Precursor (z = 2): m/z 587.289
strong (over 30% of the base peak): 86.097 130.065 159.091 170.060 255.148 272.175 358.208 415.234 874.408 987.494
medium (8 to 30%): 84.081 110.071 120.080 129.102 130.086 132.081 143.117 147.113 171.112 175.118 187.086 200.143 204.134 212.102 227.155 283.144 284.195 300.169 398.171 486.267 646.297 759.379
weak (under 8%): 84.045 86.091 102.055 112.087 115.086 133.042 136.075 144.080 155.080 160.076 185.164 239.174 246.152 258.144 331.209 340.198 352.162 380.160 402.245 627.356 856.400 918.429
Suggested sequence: WLDLC[+57.0215]AGPGGK, probability 99%
Elemental formula: C52H80N14O15S; Cleavages seen: 9 of 10; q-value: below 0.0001; Neutral mass: 1172.563 Da; Stretches of unproven order: P8-G9
Annotation:
  84.08 immonium K-NH3
  86.10 immonium L/I
  129.10 y1-H2O
  130.09 y1-NH3
  133.04 immonium C(cam)
  147.11 y1
  155.08 internal GP
  159.09 immonium W
  204.13 y2
  212.10 internal GPG
  272.18 a2
  300.17 b2
  340.20 y4-H2O
  358.21 y4
  415.23 y5
  486.27 y6
  646.30 y7
  759.38 y8
  856.40 y9-H2O
  874.41 y9
  987.49 y10

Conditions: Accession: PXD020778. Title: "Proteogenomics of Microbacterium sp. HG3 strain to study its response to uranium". Species of origin: Microbacterium sp. Recorded for this sample: strain: HG3. Digested with trypsin. The mass spectrometer used for acquisition was Q Exactive HF.